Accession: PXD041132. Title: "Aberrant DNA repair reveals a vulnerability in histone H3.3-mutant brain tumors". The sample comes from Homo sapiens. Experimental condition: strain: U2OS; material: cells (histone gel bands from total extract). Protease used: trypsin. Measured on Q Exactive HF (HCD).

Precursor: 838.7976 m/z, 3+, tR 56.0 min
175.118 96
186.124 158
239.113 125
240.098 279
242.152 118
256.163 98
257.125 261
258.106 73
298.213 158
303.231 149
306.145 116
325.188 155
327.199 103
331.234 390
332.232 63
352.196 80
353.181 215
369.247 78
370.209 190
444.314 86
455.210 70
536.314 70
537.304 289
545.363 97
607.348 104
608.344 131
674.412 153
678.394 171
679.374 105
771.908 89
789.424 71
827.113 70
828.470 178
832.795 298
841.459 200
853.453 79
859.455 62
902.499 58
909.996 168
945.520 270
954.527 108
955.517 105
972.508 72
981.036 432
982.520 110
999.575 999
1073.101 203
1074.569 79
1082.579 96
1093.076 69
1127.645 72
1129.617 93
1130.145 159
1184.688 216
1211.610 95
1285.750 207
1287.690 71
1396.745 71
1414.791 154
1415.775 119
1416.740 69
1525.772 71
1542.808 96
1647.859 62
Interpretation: QQIK(+56.03)AAYLQETGKPLDETLK(+56.03)K
Match confidence: 0.85
Lower-ranked matches: another sequence or form [0.15]
PTMs: propionylation on K4 and propionylation on K20
Elemental formula: C113H188N28O36
Theoretical neutral mass: 2513.3741 Da
Precursor error: -1.2 ppm
Backbone bonds with an ion: 17 of 20
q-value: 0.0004
Source protein: Annexin A1 (ANXA1, P04083)
Position in protein: 78-98
Taxon: Homo sapiens
Marked peaks:
175.118 96 unassigned
186.124 158 int. GK
239.113 125 b2-18
240.098 279 b2-17
242.152 118 int. QI
256.163 98 unassigned
257.125 261 b2
258.106 73 int. QE
298.213 158 int. IK(+56.03)
303.231 149 unassigned
306.145 116 int. AAY
325.188 155 unassigned
327.199 103 unassigned
331.234 390 y2
332.232 63 unassigned
352.196 80 b3-18
353.181 215 b3-17
369.247 78 unassigned
370.209 190 b3
444.314 86 y3
455.210 70 unassigned
536.314 70 b4-18
537.304 289 b4-17
545.363 97 y4
607.348 104 b5-18
608.344 131 b5-17
674.412 153 y5
678.394 171 b6-18
679.374 105 b6-17
771.908 89 y13^2+
789.424 71 y6
827.113 70 unassigned
828.470 178 y14^2+
832.795 298 parent-18^3+
841.459 200 b7-18
853.453 79 unassigned
859.455 62 b7
902.499 58 unassigned
909.996 168 y15^2+
945.520 270 y16^2+
954.527 108 b8-18
955.517 105 b8-17
972.508 72 y17-17^2+
981.036 432 y17^2+
982.520 110 unassigned
999.575 999 y8
1073.101 203 y18^2+
1074.569 79 unassigned
1082.579 96 b9-18
1093.076 69 unassigned
1127.645 72 y9
1129.617 93 y19^2+
1130.145 159 unassigned
1184.688 216 y10
1211.610 95 unassigned
1285.750 207 y11
1287.690 71 unassigned
1396.745 71 y12-18
1414.791 154 y12
1415.775 119 unassigned
1416.740 69 unassigned
1525.772 71 unassigned
1542.808 96 y13
1647.859 62 unassigned